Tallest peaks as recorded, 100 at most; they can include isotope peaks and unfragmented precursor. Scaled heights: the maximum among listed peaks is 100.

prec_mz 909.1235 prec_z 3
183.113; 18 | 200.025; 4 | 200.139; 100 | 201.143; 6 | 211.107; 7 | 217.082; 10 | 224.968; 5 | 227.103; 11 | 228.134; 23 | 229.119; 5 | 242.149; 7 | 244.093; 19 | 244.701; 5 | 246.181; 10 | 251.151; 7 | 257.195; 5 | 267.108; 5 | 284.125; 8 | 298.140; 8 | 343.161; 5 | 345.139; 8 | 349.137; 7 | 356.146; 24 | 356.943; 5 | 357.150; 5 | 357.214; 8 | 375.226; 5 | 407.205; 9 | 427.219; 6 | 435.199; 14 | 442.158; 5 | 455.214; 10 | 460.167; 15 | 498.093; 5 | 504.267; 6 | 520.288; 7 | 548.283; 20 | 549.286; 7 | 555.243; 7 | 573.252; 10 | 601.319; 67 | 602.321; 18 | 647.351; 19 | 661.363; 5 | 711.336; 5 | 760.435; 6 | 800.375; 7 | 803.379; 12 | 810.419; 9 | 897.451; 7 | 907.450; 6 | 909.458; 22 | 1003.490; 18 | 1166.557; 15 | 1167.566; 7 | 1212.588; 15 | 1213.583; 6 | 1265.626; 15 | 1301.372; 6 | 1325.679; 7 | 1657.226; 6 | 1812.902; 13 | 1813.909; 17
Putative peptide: NIDTDQIIPAEHLVYSLSDPEEVK
Posterior probability: 0.99
Close rivals: none
Molecular formula: C120H189N29O43; Theoretical neutral mass: 2724.3494 Da; Precursor error: -0.3 ppm; Matched intensity: 73%; Bond coverage: 12 of 23; Precursor neutral mass: 2724.349 Da; Residues whose order the peaks leave open: N1-I2, T4-I7, P9-L13, S16-L17, S18-D19, V23-K24
Marked peaks: a2+ (200.139); a2+ M+1 (201.143); b2-NH3+ (211.107); int DT (217.082); int PE (227.103); b2+ (228.134); int ID (229.119); int QI (242.149); int DQ (244.093); y2+ (246.181); int HL (251.151); int EH (267.108); int PAE (298.140); b3+ (343.161); int TDQ (345.139); int PEE (356.146); int PEE M+1 (357.150); y3-H2O+ (357.214); y3+ (375.226); int PAEH (435.199); int PEEV (455.214); int DTDQ (460.167); y4+ (504.267); int PAEHL (548.283); int PAEHL M+1 (549.286); y5+ (601.319); y5+ M+1 (602.321); int PAEHLV (647.351); b7+ (800.375); y7+ (803.379); y9+ (1003.490); y10+ (1166.557); y10+ M+1 (1167.566); y11+ (1265.626); y16+ (1812.902); y16+ M+1 (1813.909)

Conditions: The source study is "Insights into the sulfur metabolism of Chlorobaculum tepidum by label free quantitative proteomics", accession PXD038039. The biological material was derived from Chlorobaculum tepidum TLS. Recorded for this sample: material: whole cell lysate; time: 40 hours post incubation. Enzyme: trypsin. Peptides were fragmented with HCD.